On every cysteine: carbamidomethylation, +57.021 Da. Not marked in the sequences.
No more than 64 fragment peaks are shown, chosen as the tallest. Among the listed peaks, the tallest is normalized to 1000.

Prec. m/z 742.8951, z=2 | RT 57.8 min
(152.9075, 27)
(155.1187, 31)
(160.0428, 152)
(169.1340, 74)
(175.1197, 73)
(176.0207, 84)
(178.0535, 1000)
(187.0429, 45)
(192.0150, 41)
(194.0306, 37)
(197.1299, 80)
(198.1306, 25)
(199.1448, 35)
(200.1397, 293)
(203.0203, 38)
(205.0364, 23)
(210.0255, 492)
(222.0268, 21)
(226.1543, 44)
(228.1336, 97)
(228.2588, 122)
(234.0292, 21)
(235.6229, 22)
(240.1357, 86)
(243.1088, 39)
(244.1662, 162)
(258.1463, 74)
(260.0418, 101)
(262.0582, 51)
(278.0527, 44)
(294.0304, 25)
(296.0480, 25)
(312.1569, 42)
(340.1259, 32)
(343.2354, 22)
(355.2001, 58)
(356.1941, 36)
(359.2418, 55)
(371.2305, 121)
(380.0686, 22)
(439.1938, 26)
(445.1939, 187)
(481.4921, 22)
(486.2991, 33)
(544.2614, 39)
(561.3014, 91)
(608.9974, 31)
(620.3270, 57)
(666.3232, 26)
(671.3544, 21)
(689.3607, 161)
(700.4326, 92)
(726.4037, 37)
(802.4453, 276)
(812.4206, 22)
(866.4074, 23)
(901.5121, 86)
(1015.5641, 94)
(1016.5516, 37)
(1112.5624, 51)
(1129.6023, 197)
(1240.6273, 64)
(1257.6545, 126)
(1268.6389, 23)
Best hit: NIQNNVIQSDAIR - 99%
Modified residues: none | Share of listed intensity explained: 31% | Protein: Protein artichoke-like (LOC112451729, A0A6J1PD81) | Precursor neutral mass: 1483.776 Da
Annotated peaks: y_1 = 175.12, y_3 = 359.24, y_5 = 561.30, y_6 = 689.36, y_7 = 802.45, y_8 = 901.51, y_9 = 1015.56, y_10 = 1129.60, y_11 = 1257.65, b_2 = 228.13, b_3 = 356.19, y_6-18 = 671.35, y_11-17 = 1240.63, y_11-18^2 = 620.33, b_6-17 = 666.32, a_2 = 200.14

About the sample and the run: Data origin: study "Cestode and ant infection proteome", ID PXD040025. The sample is from Temnothorax nylanderi. The study asks how the cestode Anomotaenia brevis changes its ant intermediate host Temnothorax nylanderi, which lives longer and changes behaviour and colour when infected. Haemolymph proteomes of infected ants and uninfected ants were compared to find parasite-secreted proteins and shifts in host proteins. The protease used was trypsin. Run on Q Exactive HF, fragmented with HCD.